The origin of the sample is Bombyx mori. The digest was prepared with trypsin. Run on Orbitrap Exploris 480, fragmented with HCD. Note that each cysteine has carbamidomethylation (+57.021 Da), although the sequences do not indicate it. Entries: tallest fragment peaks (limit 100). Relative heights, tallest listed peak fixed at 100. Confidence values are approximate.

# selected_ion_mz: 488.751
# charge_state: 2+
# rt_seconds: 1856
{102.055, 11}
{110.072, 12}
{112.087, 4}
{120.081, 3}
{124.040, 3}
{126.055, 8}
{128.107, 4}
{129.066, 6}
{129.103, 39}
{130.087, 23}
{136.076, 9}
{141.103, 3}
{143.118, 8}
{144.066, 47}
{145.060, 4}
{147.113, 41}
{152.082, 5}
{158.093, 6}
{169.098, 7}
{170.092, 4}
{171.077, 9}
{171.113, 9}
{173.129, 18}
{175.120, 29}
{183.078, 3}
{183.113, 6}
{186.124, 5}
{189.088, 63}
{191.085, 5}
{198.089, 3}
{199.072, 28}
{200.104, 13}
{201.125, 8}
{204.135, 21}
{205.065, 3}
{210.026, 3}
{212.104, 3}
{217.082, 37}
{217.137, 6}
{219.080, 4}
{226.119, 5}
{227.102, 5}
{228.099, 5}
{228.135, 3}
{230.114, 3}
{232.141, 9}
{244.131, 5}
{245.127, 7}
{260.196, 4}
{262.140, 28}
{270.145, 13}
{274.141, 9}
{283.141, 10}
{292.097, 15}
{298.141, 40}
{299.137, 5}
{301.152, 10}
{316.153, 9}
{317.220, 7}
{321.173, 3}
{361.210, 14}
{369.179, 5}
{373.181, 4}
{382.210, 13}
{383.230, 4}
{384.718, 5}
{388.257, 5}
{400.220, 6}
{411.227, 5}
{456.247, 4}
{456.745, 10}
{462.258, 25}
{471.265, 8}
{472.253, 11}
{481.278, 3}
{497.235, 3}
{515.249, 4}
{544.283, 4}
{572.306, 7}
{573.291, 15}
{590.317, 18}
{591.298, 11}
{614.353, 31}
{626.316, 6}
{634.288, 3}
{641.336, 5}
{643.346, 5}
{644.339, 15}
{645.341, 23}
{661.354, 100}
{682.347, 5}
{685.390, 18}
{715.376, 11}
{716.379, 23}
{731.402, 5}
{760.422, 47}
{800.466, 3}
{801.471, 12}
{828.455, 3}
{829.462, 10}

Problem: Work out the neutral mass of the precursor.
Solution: (m/z − 1.00728) × 2 = 975.487 Da.

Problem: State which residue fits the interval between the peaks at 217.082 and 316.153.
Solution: A difference of 99.071 is observed; it matches valine (V), residue mass 99.068.

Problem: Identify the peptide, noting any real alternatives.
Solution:
  DTVAQTVDK (high)

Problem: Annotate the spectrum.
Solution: 661.354 [y6], 189.088 [a2], 760.422 [y7], 147.113 [y1], 298.141 [b3-18], 129.103 [y1-18], 217.082 [b2], 262.140 [y2], 199.072 [b2-18], 462.258 [y4], 130.087 [y1-17], 590.317 [y5], 173.129 [internal-TV-28], 573.291 [y5-17], 361.210 [y3], 200.104 [internal-AQ], 301.152 [internal-AQT], 283.141 [internal-AQT-18], 316.153 [b3], 171.113 [internal-VA], 143.118 [internal-VA-28], 201.125 [internal-TV], 572.306 [y5-18], 400.220 [internal-TVAQ], 183.113 [internal-TV-18], 369.179 [b4-18], 244.131 [y2-18], 643.346 [y6-18], 515.249 [b5], 212.104 [internal-QT-18], 497.235 [b5-18], 230.114 [internal-QT]